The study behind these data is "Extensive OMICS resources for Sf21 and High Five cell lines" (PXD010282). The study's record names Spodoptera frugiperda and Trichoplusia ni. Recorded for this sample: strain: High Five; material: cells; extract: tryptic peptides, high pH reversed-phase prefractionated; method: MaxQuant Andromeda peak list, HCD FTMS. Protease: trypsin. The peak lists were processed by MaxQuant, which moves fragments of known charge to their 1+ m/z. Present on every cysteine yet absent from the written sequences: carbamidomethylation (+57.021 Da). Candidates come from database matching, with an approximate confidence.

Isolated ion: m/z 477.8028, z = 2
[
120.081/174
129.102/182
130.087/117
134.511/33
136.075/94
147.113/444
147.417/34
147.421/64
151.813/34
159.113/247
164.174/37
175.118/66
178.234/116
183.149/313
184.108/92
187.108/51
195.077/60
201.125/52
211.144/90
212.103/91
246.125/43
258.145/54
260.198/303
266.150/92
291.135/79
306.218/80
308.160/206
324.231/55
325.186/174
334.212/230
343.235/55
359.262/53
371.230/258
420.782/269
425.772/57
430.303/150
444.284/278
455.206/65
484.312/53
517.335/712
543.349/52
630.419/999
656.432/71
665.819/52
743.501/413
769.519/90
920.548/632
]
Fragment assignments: {"y1": 147.113, "y2": 260.198, "y3": 359.262, "y4": 430.303, "y5": 517.335, "y6": 630.419, "y7": 743.501, "y8(2+)": 420.782, "b2": 212.103, "b3": 325.186, "y1-18": 129.102, "y1-17": 130.087, "b2-17": 195.077, "b3-17": 308.160, "a2": 184.108, "internal PI-28": 183.149, "internal LS": 201.125, "internal PI": 211.144, "internal SAV": 258.145, "internal PIL": 324.231, "internal LSAV": 371.230}
Likeliest peptide: NPILSAVIK
Estimated probability: 0.99
Molecular formula: C44H79N11O12 | Calculated mass: 953.5910 Da | Intensity explained: 64% | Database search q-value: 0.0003 | Residues whose order the peaks leave open: none